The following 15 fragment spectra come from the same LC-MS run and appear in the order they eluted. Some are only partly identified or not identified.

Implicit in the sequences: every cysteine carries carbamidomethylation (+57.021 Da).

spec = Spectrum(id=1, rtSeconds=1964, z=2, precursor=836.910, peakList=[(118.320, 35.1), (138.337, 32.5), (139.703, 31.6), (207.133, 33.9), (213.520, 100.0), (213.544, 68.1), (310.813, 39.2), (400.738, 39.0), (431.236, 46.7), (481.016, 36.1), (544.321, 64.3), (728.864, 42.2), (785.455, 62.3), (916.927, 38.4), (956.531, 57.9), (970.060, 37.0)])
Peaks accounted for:
431.236  y3+ +QQR
544.321  y4+ +L
785.455  y6+ +AK[Acetyl]
956.531  y8+ +GN
Likeliest peptide: LTEDEEGNAK[Acetyl]LQQR
P(correct): 0.90

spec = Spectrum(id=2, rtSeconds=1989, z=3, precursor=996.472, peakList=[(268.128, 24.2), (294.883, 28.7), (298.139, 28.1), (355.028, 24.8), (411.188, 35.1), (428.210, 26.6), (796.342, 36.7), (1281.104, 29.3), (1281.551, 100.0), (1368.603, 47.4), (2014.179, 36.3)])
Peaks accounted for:
796.342  y8+
1281.551  y13+
1368.603  y14+ +S
428.210  b3+ +QEK[Acetyl]
411.188  b3-NH3+
298.139  internal-PAE
Likeliest peptide: QEK[Acetyl]PAEKPAETPVATSPTATDSTSGDSSR
P(correct): 0.55
Alternative assignments: none of these, 0.45

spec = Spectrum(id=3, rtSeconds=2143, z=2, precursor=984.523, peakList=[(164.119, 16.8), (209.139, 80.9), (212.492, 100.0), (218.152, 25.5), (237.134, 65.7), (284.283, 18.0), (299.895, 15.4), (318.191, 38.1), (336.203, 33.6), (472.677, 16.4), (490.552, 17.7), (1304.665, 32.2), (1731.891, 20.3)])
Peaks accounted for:
218.152  y2+ +AK
1304.665  y11+
1731.891  y15+
237.134  b2+ +HV
336.203  b3+ +V
318.191  b3-H2O+
209.139  a2+
Likeliest peptide: HVVQSISTQQEK[Acetyl]ETIAK
P(correct): 0.90

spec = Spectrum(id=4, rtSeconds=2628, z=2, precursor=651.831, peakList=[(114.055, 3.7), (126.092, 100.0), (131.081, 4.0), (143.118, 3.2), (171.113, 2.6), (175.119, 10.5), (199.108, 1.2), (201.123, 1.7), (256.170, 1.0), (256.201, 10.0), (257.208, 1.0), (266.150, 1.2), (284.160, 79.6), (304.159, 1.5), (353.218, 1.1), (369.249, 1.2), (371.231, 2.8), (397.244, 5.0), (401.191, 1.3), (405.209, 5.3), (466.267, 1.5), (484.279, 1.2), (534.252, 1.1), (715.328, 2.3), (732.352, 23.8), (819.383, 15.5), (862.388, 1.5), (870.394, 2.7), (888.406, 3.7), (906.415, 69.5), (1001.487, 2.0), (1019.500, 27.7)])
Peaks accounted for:
175.119  y1+ +R
304.159  y2+ +E
405.209  y3+ +T
534.252  y4+ +E
732.352  y6+ +PT
819.383  y7+ +S
906.415  y8+ +S
1019.500  y9+ +I
114.055  b1+ +[Acetyl]-A
284.160  b2+ +K[Acetyl]
397.244  b3+ +I
484.279  b4+ +S
715.328  y6-NH3+
401.191  y7-H2O++
888.406  y8-H2O+
1001.487  y9-H2O+
266.150  b2-H2O+
466.267  b4-H2O+
369.249  a3+
171.113  internal-PT-CO
199.108  internal-PT
201.123  internal-IS
353.218  internal-K[Acetyl]IS-H2O
371.231  internal-K[Acetyl]IS
126.092  imm(K(ac)-NH3)
143.118  imm(K(ac))
Likeliest peptide: [Acetyl]-AK[Acetyl]ISSPTETER
P(correct): 0.99

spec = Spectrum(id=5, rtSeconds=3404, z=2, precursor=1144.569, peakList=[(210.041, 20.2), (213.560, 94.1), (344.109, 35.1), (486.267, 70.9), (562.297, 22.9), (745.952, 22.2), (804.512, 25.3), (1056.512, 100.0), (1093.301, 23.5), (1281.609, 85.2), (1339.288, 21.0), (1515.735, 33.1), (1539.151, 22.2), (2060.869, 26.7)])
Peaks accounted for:
486.267  y4+
1056.512  y11+
1281.609  y14+ +PGA
1515.735  y16+ +FS
Likeliest peptide: FTPVASK[Acetyl]FSPGAPGGSGSQPNQK
P(correct): 0.55
Alternative assignments: none of these, 0.45

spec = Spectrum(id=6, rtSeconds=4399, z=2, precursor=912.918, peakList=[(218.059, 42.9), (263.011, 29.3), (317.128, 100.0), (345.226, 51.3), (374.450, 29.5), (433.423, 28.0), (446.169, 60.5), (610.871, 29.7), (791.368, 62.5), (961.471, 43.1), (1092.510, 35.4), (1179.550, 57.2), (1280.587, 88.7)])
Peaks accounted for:
345.226  y3+ +LGR
791.368  y7+
961.471  y8+ +K[Acetyl]
1092.510  y9+ +M
1179.550  y10+ +S
1280.587  y11+ +T
218.059  b2+ +CG
317.128  b3+ +V
446.169  b4+ +E
Likeliest peptide: CGVEVTSMK[Acetyl]AMEDLGR
P(correct): 0.99

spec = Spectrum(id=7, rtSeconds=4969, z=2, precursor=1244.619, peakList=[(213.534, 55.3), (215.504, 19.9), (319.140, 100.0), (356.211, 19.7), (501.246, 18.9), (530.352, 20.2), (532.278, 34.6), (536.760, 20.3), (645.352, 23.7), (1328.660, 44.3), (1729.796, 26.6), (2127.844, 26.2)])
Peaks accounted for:
532.278  y5+
645.352  y6+ +L
1328.660  y13+
319.140  b3+ +NGF
Likeliest peptide: NGFIQSLK[Acetyl]DDPSQSANVLGEAQK
P(correct): 0.60
Alternative assignments: none of these, 0.40

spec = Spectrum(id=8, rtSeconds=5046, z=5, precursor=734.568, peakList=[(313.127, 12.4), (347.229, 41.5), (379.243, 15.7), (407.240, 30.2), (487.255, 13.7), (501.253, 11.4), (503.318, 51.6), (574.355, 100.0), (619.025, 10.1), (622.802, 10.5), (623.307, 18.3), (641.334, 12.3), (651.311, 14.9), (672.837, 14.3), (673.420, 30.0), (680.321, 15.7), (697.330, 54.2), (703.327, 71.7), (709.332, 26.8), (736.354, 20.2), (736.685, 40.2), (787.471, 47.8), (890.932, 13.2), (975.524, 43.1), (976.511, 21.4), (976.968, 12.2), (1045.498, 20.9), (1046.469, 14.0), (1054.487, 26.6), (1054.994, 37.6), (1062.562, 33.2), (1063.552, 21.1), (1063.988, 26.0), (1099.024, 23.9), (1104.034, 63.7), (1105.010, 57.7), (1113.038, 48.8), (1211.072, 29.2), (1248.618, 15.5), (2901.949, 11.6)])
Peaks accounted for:
347.229  y3+ +SLK
503.318  y5+ +GV
574.355  y6+ +A
673.420  y7+ +V
787.471  y8+ +N
975.524  y10+ +GM
1062.562  y11+ +S
1248.618  y12+ +W
407.240  b4+
501.253  b9++
622.802  b11++ +GW
651.311  b18+++
680.321  b19+++ +S
709.332  b20+++ +S
1113.038  b21++ +V
1211.072  b23++ +PV
1054.487  b20-H2O++
1104.034  b21-H2O++
379.243  a4+
1054.994  b20-H2O++ isotope
Likeliest peptide: LGVHPLSCHGWVLGEHGDSSVPVWSGMNVAGVSLK
P(correct): 0.90

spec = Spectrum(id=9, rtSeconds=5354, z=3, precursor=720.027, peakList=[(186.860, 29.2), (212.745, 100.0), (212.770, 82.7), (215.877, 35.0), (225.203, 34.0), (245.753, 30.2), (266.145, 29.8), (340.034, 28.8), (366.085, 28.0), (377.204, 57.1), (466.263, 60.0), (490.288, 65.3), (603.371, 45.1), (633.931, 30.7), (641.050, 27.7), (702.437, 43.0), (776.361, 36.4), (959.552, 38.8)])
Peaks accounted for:
377.204  y3+ +TEK
490.288  y4+ +L
603.371  y5+ +I
702.437  y6+ +V
959.552  y8+ +EQ
466.263  b4-H2O+
Likeliest peptide: ELAK[Acetyl]YEYMEEQVILTEK
P(correct): 0.90

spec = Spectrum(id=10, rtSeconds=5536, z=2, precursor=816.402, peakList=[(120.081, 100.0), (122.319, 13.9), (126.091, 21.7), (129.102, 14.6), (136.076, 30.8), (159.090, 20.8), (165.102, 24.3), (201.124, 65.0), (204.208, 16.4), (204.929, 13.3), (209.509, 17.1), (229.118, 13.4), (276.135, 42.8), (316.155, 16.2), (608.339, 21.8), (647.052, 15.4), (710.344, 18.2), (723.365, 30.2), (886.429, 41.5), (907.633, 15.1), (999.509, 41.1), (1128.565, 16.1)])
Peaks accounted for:
608.339  y4+
723.365  y5+ +D
886.429  y6+ +Y
999.509  y7+ +I
1128.565  y8+ +E
229.118  b2+ +DI
129.102  y1-H2O+
201.124  a2+
276.135  internal-FQ
120.081  imm(F)
126.091  imm(K(ac)-NH3)
136.076  imm(Y)
Likeliest peptide: DIFQEIYDK[Acetyl]QYK
P(correct): 0.98

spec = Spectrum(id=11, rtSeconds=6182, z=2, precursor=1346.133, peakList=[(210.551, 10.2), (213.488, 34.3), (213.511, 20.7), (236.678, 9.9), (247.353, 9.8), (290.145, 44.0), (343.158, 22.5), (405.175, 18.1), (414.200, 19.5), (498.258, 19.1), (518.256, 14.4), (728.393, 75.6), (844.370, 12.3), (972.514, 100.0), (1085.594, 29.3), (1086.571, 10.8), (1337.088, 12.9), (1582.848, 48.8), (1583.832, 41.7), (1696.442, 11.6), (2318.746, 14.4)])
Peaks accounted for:
290.145  y2+ +DR
405.175  y3+ +D
518.256  y4+ +I
728.393  y6+ +PI
972.514  y8+ +PF
1085.594  y9+ +L
1582.848  y13+
343.158  b3+ +DIN
414.200  b4+ +A
498.258  internal-PTEK[Acetyl]
Likeliest peptide: DINAYNCEEPTEK[Acetyl]LPFPIIDDR
P(correct): 0.90

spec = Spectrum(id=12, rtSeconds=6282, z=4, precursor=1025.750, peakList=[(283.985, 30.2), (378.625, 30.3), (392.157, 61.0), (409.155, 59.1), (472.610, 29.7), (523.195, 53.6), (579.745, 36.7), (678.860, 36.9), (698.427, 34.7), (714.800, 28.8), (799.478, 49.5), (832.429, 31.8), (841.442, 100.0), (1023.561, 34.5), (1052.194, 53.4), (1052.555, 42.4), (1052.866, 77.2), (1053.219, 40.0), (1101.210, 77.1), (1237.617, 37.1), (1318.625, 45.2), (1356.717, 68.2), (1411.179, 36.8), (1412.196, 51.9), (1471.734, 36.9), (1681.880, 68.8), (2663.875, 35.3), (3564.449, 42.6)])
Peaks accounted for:
698.427  y6+
799.478  y7+ +T
1023.561  y9+ +SH
1356.717  y12+ +GYL
678.860  y12++
1471.734  y13+ +D
1681.880  y15+ +PI
841.442  y15++
1411.179  y24++
1052.194  y27+++ +PVH
1101.210  y28+++ +F
392.157  b3+ +NYN
523.195  b4+ +M
832.429  y15-H2O++
Likeliest peptide: NYNMYIFPVHWQFGQLDQHPIDGYLSHTELAPLR
P(correct): 0.90

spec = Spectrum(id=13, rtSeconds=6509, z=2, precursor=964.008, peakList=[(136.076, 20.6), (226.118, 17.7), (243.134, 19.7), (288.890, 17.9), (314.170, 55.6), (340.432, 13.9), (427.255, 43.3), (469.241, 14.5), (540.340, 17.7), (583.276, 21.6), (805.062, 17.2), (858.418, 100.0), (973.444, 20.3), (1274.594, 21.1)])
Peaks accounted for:
858.418  y7+
973.444  y8+ +D
1274.594  y11+ +GML
243.134  b2+ +EL
314.170  b3+ +A
427.255  b4+ +I
540.340  b5+ +L
Likeliest peptide: ELAILLGMLDPAEK[Acetyl]DEK
P(correct): 0.80
Alternative assignments: ELAILLGMLDPAEKDEK[Acetyl], 0.10

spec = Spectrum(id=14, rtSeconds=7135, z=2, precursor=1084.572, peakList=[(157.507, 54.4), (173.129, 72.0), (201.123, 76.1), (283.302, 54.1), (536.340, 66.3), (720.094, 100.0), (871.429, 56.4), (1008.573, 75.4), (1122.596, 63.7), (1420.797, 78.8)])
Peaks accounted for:
536.340  y4+
1008.573  y8+
1420.797  y12+
201.123  b2+ +SL
173.129  a2+
Likeliest peptide: SLFDDK[Acetyl]AVEIEELTYIIK
P(correct): 0.60
Alternative assignments: none of these, 0.40

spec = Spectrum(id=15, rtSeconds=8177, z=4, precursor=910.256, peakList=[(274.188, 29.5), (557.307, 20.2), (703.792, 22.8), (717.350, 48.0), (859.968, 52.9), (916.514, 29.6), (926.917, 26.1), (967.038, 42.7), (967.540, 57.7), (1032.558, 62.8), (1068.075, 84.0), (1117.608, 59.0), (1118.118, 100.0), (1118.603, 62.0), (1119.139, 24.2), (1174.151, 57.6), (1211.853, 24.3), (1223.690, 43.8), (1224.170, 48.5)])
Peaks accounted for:
274.188  y2+ +VR
859.968  y13++
916.514  y14++ +L
967.038  y15++ +T
1032.558  y16++ +M
1068.075  y17++ +A
1117.608  y18++ +V
1174.151  y19++ +L
1223.690  y20++ +V
967.540  y15++ isotope
1118.118  y18++ isotope
Likeliest peptide: VVLWSFFEALVLVAMTLGQIYYLKRFFEVR
P(correct): 0.90

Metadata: The sample is from Homo sapiens. The proteins were cleaved with trypsin. Spectrometer: Q Exactive HF.